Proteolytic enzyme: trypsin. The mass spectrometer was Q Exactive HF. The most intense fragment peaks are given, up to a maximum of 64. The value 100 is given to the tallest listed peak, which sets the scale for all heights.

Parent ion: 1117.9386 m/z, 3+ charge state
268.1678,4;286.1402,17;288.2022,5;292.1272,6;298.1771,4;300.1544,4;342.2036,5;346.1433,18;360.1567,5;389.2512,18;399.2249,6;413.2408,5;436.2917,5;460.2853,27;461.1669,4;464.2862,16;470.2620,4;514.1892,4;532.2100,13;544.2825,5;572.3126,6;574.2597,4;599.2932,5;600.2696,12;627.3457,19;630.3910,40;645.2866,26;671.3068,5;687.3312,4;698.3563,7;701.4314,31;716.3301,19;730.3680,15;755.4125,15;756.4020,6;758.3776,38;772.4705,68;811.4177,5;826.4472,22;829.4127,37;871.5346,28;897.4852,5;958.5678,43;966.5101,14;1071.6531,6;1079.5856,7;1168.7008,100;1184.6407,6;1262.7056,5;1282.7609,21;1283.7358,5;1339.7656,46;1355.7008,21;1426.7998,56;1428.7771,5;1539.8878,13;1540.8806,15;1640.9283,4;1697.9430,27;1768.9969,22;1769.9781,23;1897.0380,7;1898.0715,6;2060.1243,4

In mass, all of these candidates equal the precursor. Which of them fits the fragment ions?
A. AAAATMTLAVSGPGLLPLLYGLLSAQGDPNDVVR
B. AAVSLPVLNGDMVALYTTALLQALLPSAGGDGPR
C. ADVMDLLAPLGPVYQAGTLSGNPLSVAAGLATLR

Answer: C
Looking at matched b and y ions, we get 0 for A, 1 for B and 24 for C.

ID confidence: 99%
Matched peaks:
mz,ion
268.1678,int. PLG
286.1402,b3
288.2022,y2
292.1272,int. YQ
298.1771,int. PLS
342.2036,int. DLL
346.1433,int. DVM
360.1567,int. MDL
389.2512,y3
413.2408,int. DLLA
460.2853,y4
461.1669,int. DVMD
464.2862,int. PLGPV
514.1892,b5-H2O
532.2100,b5
627.3457,int. PLGPVY
630.3910,y6
645.2866,b6
701.4314,y7
758.3776,b7
772.4705,y8
811.4177,b8-H2O
829.4127,b8
871.5346,y9
958.5678,y10
1071.6531,y11
1168.7008,y12
1282.7609,y13
1339.7656,y14
1426.7998,y15
1539.8878,y16
1540.8806,y16 iso1
1640.9283,y17
1697.9430,y18
1768.9969,y19
1897.0380,y20
2060.1243,y21